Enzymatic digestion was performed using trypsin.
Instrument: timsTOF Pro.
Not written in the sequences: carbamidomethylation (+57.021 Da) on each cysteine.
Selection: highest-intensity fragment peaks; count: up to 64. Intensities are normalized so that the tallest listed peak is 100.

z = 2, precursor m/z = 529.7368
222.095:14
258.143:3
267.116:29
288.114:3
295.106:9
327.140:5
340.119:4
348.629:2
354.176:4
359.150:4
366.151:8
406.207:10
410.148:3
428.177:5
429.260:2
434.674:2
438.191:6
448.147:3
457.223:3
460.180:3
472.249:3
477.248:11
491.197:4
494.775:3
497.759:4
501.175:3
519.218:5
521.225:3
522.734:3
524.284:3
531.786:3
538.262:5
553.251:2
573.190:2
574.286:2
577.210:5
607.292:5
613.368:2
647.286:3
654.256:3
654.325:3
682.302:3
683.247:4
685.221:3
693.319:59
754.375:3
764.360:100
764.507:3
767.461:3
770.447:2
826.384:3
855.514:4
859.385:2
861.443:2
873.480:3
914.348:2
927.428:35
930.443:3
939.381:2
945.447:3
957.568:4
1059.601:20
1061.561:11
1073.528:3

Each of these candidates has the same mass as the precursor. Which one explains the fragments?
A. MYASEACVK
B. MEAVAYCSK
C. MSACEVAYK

The peptide is MYASEACVK (A). The number of matched b and y ions is 7 for A, 1 for B and 1 for C.

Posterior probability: 99%
Explained peaks: 764.360 -> y7 | 693.319 -> y6 | 927.428 -> y8 | 267.116 -> a2 | 477.248 -> y4 | 406.207 -> y3 | 295.106 -> b2 | 366.151 -> b3 | 521.225 -> p-NH3++ | 448.147 -> internal-SEAC